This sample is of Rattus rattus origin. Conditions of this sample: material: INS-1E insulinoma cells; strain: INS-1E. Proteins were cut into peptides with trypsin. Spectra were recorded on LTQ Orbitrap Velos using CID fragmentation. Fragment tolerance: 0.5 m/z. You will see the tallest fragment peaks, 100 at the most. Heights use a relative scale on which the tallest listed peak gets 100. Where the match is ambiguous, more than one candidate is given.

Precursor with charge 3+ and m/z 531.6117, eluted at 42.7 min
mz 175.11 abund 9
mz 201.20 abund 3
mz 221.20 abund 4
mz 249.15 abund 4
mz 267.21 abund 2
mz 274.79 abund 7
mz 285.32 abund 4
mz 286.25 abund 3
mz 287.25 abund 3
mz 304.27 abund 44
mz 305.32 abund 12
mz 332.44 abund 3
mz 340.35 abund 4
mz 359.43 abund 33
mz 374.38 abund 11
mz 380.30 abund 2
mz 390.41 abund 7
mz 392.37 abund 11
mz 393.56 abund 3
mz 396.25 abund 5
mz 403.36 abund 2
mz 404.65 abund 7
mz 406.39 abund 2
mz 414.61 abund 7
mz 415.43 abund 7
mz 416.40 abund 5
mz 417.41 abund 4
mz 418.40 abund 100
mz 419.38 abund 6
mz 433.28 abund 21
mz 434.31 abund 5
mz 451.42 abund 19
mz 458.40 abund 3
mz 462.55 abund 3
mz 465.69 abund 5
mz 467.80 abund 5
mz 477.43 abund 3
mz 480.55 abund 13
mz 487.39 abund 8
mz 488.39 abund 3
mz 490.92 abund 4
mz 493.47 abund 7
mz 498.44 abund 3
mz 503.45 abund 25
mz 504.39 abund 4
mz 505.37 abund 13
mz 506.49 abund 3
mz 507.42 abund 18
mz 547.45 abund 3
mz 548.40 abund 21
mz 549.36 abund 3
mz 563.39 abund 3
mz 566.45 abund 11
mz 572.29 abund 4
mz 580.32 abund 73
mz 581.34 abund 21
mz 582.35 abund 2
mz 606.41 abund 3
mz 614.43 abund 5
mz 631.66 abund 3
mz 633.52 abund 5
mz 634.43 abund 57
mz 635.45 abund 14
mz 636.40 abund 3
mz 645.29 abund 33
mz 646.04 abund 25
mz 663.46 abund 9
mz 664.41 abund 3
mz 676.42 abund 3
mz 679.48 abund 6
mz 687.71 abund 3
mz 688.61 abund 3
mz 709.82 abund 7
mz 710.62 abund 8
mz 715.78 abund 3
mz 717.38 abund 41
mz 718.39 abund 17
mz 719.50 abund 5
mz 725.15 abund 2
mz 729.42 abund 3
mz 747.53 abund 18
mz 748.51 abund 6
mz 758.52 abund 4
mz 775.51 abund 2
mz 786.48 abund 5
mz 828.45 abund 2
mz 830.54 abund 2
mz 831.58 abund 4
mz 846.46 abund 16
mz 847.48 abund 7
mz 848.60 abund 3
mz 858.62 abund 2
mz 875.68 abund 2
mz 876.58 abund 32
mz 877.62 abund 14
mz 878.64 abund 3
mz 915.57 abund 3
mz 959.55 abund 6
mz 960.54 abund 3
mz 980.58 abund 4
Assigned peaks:
175.11  y1
304.27  y2
359.43  y5^2
374.38  b4^2
392.37  b1
393.56  b1+i
433.28  y3
434.31  y3+i
477.43  a2
480.55  y7^2
487.39  b2-H2O
488.39  b2-H2O+i
505.37  b2
506.49  b2+i
507.42  b6^2
580.32  y4
581.34  y4+i
606.41  a3
634.43  b3
635.45  b3+i
645.29  b8^2
717.38  y5
718.39  y5+i
747.53  b4
748.51  b4+i
846.46  y6
847.48  y6+i
876.58  b5
877.62  b5+i
959.55  y7
960.54  y7+i
Leading candidate: (itraq8)-SIELEHFEER (confidence 99%)
Modifications: an iTRAQ 8-plex tag on the N-terminus; Chemical formula: C63[13C]7H109N18[15N]O23; Calculated monoisotopic mass: 1591.8149 Da; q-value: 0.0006; Source protein: Serine/threonine-protein kinase DCLK2 (Dclk2, Q5MPA9); Residues: 6-15; Stretches of unproven order: none